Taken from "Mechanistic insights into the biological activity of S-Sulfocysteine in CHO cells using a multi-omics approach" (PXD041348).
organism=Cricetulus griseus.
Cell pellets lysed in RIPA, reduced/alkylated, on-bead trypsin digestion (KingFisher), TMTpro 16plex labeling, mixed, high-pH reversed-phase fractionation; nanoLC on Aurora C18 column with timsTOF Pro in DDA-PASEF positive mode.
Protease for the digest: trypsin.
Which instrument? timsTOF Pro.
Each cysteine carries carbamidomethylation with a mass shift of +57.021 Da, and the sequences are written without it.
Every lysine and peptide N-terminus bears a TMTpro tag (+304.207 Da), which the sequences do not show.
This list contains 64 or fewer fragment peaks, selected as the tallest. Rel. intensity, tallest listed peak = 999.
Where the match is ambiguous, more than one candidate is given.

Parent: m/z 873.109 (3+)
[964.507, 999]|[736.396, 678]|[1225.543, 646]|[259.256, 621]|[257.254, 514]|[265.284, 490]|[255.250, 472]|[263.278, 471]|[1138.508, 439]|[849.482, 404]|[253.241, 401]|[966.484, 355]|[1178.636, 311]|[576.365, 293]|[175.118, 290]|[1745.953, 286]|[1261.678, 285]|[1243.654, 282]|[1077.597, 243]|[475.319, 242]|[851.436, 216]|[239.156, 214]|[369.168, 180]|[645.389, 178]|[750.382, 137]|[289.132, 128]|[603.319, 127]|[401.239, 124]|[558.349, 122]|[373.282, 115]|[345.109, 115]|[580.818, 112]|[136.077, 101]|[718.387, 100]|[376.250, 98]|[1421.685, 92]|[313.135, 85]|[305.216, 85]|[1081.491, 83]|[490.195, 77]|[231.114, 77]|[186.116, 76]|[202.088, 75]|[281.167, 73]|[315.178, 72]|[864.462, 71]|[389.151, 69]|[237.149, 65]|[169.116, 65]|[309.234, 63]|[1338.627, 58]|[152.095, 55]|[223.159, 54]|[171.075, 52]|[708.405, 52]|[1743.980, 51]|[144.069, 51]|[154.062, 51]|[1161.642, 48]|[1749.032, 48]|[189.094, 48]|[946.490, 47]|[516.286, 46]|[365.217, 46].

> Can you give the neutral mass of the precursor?
A neutral mass of 2616.305 Da follows from (m/z − 1.00728) × 3.

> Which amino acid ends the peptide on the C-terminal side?
The residue is arginine (R).

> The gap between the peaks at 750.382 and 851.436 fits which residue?
For a gap of 101.054, the match is threonine (T), with residue mass 101.048.

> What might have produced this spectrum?
AVTCIDLTTLSGDDTFSNVQR
Confidence in the match: 99%

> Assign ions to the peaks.
175.118  y1 +R
516.286  y4 +NVQ
603.319  y5 +S
750.382  y6 +F
851.436  y7 +T
1081.491  y9 +DD
1138.508  y10 +G
1225.543  y11 +S
1338.627  y12 +L
376.250  b1 +A
475.319  b2 +V
576.365  b3 +T
736.396  b4 +C
849.482  b5 +I
964.507  b6 +D
1077.597  b7 +L
1178.636  b8 +T
558.349  b3-18
718.387  b4-18
946.490  b6-18
1261.678  b9-18
708.405  a4
389.151  internal-CID
490.195  internal-TCID
305.216  whole tag

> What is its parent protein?
Deoxyribose-phosphate aldolase (I79_007226, G3H9Z3), residues 54 to 74 (other genes whose proteins hold it: 4).

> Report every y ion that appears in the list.
y1, y4, y5, y6, y7, y9, y10, y11 and y12.

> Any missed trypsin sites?
No missed sites.